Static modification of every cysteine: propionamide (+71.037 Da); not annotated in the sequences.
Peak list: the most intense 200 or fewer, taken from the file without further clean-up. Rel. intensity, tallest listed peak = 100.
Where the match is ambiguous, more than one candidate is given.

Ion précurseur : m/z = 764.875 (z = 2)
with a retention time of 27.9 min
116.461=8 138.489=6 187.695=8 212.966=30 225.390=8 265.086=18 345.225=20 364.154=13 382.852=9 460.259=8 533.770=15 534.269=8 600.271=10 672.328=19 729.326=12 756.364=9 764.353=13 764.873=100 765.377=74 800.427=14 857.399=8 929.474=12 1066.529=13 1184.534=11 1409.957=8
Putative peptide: TM[+31.9898]VVHEKPDDLGR
Confidence: 90%
Molecular formula: C63H105N19O23S | Intensity explained: 76% | Backbone bonds with an ion: 8 of 12 | Order not fixed by the main ion series: T1-M2, P8-D9, L11-R13
Annotated peaks: 345.225 y3 | 460.259 y4 | 672.328 y6 | 800.427 y7 | 929.474 y8 | 1066.529 y9 | 533.770 y9^2+ | 265.086 b2 | 364.154 b3 | 729.326 b6 | 1184.534 b10 | 756.364 p-17^2+ | 764.873 p^2+ | 534.269 y9^2+ M+1 | 765.377 p^2+ M+1

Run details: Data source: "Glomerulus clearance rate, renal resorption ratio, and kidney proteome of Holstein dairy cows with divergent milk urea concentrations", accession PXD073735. The sample originates from Bos taurus. Recorded for this sample: strain: German Holstein; material: kidney cortex and medulla; medium: total mixed ration, 15% crude protein. Cleaved with trypsin. The instrument used was Q Exactive HF.